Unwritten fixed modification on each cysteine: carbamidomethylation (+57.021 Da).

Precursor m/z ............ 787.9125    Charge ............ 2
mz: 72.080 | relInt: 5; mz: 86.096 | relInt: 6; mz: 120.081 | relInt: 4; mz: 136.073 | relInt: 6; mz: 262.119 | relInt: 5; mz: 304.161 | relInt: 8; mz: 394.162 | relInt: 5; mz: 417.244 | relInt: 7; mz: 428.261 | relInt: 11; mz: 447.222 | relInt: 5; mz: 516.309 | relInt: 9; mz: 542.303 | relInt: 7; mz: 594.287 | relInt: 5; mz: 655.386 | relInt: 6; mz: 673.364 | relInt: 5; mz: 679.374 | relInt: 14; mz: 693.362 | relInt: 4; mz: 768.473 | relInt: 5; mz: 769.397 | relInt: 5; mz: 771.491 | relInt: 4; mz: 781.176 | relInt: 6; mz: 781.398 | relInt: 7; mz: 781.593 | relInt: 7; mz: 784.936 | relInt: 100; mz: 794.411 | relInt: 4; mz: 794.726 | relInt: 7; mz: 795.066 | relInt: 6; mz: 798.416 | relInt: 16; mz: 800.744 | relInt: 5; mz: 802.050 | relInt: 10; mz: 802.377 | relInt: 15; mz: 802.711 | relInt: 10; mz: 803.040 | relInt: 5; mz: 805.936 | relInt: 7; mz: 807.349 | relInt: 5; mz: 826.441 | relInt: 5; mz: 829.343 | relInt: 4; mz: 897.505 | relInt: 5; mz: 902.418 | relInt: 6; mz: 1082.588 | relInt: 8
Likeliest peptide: ETYVGQELINPGVR (confident, 99%)
Calculated mass: 1573.8100 Da
Intensity explained: 20%
Cleavages seen: 7 of 13
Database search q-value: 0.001
Source protein: Actin-like protein 7A (ACTL7A, F6R304)
Organism: Equus caballus
Assigned peaks: 72.080 = imm(V); 86.096 = imm(L/I); 136.073 = imm(Y); 394.162 = b3; 428.261 = y4; 542.303 = y5; 655.386 = y6; 768.473 = y7; 807.349 = b7; 897.505 = y8; 902.418 = b8-H2O; 1082.588 = y10

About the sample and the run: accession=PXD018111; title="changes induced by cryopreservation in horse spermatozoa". The material is from Equus caballus. The study examines how cryopreservation changes the proteome of stallion spermatozoa. It uses a split-sample design: each ejaculate was divided into a fresh aliquot and a frozen-thawed aliquot. Samples were pooled per stallion before LC-MS/MS proteomics. Experimental condition: material: spermatozoa; method: UHPLC-Q-TOF MS/MS, positive mode. The digest was prepared with trypsin. Fragmentation type: CID.